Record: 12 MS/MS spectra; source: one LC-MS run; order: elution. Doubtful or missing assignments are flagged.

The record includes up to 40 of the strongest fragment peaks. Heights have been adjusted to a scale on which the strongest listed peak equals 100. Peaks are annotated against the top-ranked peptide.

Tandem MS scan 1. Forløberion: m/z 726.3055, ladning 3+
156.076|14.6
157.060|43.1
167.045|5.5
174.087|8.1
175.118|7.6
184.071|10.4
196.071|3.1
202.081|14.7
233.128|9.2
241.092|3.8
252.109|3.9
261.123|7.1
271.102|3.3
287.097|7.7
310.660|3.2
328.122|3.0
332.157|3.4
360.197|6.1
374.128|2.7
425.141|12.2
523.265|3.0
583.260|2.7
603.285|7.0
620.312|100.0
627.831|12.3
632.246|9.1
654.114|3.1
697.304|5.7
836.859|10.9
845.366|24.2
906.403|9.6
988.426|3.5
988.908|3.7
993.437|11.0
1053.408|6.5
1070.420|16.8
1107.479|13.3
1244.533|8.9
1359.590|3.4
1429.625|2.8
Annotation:
175.118 y1
360.197 y3
523.265 y4
620.312 y5
310.660 y5(2+)
906.403 y9
993.437 y10
1107.479 y11
1244.533 y12
1429.625 y14
845.366 y16(2+)
202.081 b2
1070.420 b11
603.285 y5-NH3
836.859 y16-NH3(2+)
184.071 b2-H2O
241.092 b3-H2O
1053.408 b11-NH3
174.087 a2
233.128 int PY-CO
252.109 int NH
261.123 int PY
287.097 int GGGD
332.157 int PYA
583.260 int PYANH
697.304 int PYANHN
Candidates, best first: {"(+57.02)-GSGGGDPYANHNSGGGDPYANR": 0.60, "GSGGGD(+57.02)PYANHNSGGGDPYANR": 0.10}
The site of the modification is ambiguous.
Observed mass: 2175.895 Da

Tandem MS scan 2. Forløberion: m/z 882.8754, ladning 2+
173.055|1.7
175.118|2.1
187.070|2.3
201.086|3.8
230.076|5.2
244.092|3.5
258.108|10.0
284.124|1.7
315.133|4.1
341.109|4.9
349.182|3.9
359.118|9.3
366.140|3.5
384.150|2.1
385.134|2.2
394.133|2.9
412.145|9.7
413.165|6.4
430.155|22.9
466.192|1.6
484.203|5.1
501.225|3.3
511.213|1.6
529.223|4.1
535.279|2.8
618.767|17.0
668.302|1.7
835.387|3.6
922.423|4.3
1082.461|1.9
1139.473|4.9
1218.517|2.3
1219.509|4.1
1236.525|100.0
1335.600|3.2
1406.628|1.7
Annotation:
175.118 y1
349.182 y3
535.279 y5
835.387 y8
922.423 y9
1082.461 y10
1139.473 y11
1236.525 y12
618.767 y12(2+)
1335.600 y13
668.302 y13(2+)
1406.628 y14
173.055 b2
230.076 b3
359.118 b4
430.155 b5
529.223 b6
1218.517 y12-H2O
1219.509 y12-NH3
341.109 b4-H2O
412.145 b5-H2O
511.213 b6-H2O
501.225 a6
187.070 int GE
201.086 int EA
244.092 int GE(+57.02)
258.108 int GEA
Candidates, best first: {"DGGEAVPGC(+57.02)SGGE(+57.02)SVSSR": 0.70}
Observed mass: 1763.736 Da

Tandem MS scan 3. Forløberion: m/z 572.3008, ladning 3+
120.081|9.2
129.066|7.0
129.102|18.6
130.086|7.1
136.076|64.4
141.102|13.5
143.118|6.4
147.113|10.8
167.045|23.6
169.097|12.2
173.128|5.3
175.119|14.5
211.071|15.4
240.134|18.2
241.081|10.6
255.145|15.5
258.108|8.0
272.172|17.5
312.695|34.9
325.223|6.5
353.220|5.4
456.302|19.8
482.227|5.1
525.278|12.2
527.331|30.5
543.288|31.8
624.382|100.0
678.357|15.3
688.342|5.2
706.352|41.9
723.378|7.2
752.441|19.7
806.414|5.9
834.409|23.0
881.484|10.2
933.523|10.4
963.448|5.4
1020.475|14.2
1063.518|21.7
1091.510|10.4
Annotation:
175.119 y1
272.172 y2
527.331 y5
624.382 y6
312.695 y6(2+)
752.441 y8
881.484 y9
543.288 b4
706.352 b5
834.409 b6
963.448 b7
482.227 b7(2+)
1020.475 b8
1091.510 b9
255.145 y2-NH3
525.278 b4-H2O
688.342 b5-H2O
678.357 a5
806.414 a6
1063.518 a9
129.066 int GA
141.102 int AP-CO
169.097 int AP
240.134 int APA
258.108 int QE
353.220 int PAAI
136.076 Y immonium
Candidates, best first: {"(+57.02)-RIESYQEGAPAAIPR": 0.55, "RIE(+57.02)SYQEGAPAAIPR": 0.15}
The site of the modification is ambiguous.
Observed mass: 1713.881 Da

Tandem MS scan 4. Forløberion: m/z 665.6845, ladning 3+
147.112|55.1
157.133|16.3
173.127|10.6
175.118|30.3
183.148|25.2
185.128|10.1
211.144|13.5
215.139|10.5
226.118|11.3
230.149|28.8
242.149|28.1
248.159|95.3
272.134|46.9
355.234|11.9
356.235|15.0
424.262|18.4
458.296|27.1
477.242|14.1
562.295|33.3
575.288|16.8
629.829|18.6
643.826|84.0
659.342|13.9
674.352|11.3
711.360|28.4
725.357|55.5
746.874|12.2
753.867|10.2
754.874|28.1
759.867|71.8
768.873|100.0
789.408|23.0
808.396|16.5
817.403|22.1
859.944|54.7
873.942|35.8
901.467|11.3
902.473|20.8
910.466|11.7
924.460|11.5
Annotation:
147.112 y1
248.159 y2
458.296 y4
272.134 b2
477.242 b8(2+)
562.295 b10(2+)
643.826 b11(2+)
725.357 b12(2+)
768.873 b13(2+)
817.403 b14(2+)
873.942 b15(2+)
924.460 b16(2+)
230.149 y2-H2O
910.466 y8-H2O
746.874 y13-NH3(2+)
759.867 b13-H2O(2+)
808.396 b14-H2O(2+)
659.342 prec-H2O(3+)
183.148 int PI-CO
211.144 int PI
215.139 int IT
424.262 int GRPI
Candidates, best first: {"RDGRPIEELGYYSPITK via the M+1 peak": 0.99}
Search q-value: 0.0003
Observed mass: 1994.032 Da (M+1 peak)

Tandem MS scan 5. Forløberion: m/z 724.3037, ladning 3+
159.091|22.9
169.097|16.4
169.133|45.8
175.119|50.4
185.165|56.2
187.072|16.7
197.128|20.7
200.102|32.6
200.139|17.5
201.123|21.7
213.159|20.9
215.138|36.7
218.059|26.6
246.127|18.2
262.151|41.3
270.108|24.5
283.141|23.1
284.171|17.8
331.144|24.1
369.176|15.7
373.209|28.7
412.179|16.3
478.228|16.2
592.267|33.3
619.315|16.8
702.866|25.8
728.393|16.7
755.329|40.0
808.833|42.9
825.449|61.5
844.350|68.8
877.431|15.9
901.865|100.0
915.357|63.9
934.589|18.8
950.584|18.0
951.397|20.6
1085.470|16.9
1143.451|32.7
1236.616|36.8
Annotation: no assignments
Candidates, best first: not identified
Observed mass: 2169.889 Da

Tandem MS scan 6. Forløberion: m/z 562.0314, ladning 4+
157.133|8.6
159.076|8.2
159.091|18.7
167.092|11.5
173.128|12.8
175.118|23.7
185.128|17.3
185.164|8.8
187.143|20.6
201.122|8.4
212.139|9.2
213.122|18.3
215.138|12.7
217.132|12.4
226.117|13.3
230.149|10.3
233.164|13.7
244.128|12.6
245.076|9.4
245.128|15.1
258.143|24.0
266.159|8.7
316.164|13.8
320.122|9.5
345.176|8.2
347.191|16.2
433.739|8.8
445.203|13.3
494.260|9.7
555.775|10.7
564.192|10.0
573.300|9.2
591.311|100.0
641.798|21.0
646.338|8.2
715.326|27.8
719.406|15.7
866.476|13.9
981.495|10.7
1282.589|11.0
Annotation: no assignments
Candidates, best first: unassigned
Observed mass: 2244.096 Da

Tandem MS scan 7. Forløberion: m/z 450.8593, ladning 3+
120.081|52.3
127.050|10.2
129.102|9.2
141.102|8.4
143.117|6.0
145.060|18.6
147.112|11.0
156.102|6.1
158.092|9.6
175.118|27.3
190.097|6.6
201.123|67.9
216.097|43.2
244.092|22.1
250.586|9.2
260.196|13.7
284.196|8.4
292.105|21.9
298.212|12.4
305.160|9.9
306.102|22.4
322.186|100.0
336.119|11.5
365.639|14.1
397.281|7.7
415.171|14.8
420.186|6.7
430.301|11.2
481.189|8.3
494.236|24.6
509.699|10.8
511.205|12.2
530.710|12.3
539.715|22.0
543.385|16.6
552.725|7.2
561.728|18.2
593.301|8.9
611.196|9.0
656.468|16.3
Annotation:
175.118 y1
322.186 y2
494.236 y4
593.301 y5
511.205 y9(2+)
561.728 y10(2+)
611.196 b6
158.092 y1-NH3
305.160 y2-NH3
420.186 y3-NH3
552.725 y10-H2O(2+)
201.123 a2
216.097 int TGG
120.081 F immonium
Candidates, best first: {"DITGGEFVGDFR with a calcium ion in place of two protons (+37.947 Da); the site is not settled": 0.90}
Observed mass: 1349.556 Da

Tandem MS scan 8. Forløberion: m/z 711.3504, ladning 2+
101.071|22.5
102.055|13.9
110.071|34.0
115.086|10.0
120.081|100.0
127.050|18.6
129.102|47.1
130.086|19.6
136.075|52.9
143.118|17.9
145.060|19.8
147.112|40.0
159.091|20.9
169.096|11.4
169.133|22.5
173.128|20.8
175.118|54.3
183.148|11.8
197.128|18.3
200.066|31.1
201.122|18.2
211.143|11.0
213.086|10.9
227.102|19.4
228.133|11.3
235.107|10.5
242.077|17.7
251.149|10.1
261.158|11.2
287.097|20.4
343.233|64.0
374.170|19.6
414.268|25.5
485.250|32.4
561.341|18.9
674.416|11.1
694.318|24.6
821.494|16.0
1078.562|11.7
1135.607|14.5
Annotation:
147.112 y1
343.233 y3
414.268 y4
561.341 y5
674.416 y6
821.494 y7
1078.562 y9
1135.607 y10
287.097 b2
129.102 y1-H2O
130.086 y1-NH3
145.060 a1
120.081 F immonium
Candidates, best first: {"(+57.02)-DNGPC(+57.02)FLFAPVK": 0.50, "D(+57.02)NGPC(+57.02)FLFAPVK": 0.25}
The site of the modification is ambiguous.
Observed mass: 1420.686 Da

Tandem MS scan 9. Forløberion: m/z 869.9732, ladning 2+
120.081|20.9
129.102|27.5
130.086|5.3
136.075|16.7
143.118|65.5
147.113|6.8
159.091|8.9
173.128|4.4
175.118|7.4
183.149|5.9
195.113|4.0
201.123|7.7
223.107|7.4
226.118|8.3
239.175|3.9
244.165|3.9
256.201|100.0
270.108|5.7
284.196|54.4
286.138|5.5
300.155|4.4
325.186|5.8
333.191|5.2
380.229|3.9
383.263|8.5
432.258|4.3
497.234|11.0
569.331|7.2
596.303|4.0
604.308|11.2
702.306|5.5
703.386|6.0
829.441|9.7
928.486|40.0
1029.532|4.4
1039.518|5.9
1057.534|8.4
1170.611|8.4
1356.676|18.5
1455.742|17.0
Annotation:
147.113 y1
333.191 y2
432.258 y3
604.308 y5
928.486 y8
1057.534 y9
1170.611 y10
1356.676 y12
1455.742 y13
284.196 b2
383.263 b3
569.331 b5
129.102 y1-H2O
130.086 y1-NH3
1039.518 y9-H2O
143.118 a1
256.201 a2
226.118 int PQ
286.138 int VGE
300.155 int GEI
325.186 int PQV
497.234 int PQVGD
596.303 int PQVGDV
159.091 W immonium
Candidates, best first: {"(+57.02)-LLVGEIEPQVGDVWK": 0.70}
Observed mass: 1737.932 Da

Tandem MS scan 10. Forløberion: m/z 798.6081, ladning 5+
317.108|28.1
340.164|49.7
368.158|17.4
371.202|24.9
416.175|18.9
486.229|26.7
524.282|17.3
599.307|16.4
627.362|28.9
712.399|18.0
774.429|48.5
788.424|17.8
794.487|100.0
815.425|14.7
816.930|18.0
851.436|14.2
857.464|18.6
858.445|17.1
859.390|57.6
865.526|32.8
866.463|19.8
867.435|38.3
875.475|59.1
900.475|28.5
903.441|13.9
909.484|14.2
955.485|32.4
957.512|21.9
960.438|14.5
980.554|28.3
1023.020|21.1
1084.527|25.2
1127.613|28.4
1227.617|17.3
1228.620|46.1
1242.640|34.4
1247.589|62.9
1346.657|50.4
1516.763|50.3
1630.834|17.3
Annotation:
371.202 y3
486.229 y4
599.307 y5
712.399 y6
955.485 y8
1084.527 y9
1247.589 y10
1346.657 y11
1516.763 y13
815.425 y14(2+)
1023.020 y19(2+)
627.362 b5
774.429 b6
875.475 b7
867.435 b15(2+)
857.464 b7-H2O
858.445 b7-NH3
1227.617 b23-H2O(2+)
317.108 int SGGD
Candidates, best first: {"KIQWAFTPGDFKEGQPISGGDVIGIVYENELIDSHK via the M+1 peak": 0.90}
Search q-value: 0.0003
Observed mass: 3988.004 Da (M+1 peak)

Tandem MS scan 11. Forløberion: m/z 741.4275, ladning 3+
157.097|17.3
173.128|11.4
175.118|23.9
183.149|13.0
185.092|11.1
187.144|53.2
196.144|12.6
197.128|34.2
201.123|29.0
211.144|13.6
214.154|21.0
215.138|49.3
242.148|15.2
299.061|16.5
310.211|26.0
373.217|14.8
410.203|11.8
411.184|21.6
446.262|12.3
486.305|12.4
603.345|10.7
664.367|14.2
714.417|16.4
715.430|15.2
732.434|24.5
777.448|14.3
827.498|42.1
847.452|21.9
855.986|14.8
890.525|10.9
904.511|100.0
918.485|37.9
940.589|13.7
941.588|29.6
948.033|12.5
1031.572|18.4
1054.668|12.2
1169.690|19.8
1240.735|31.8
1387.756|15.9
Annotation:
446.262 y3
847.452 y7
918.485 y8
1031.572 y9
1387.756 y12
855.986 y15(2+)
904.511 y16(2+)
948.033 y17(2+)
215.138 b2
197.128 b2-H2O
310.211 b3-H2O
187.144 a2
157.097 int SP-CO
173.128 int IS-CO
183.149 int PL-CO
185.092 int SP
201.123 int IS
211.144 int PL
664.367 int PPLLNE
Candidates, best first: {"LTISPPLLNELIASADKLE(+57.02)K": 0.35}
Observed mass: 2221.261 Da

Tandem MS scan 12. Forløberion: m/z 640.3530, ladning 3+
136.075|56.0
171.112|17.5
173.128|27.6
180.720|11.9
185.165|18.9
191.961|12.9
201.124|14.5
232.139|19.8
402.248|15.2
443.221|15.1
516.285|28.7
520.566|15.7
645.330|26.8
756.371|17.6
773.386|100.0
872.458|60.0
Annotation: no assignments
Candidates, best first: no peptide assigned
Observed mass: 1918.037 Da

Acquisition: Taxonomy: Phaeodactylum tricornutum. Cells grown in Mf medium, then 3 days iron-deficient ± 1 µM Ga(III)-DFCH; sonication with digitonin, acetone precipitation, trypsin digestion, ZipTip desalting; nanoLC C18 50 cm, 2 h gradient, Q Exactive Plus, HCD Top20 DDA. Recorded for this sample: material: cells. Proteins were cut into peptides with trypsin. Analysis was carried out on Q Exactive Plus.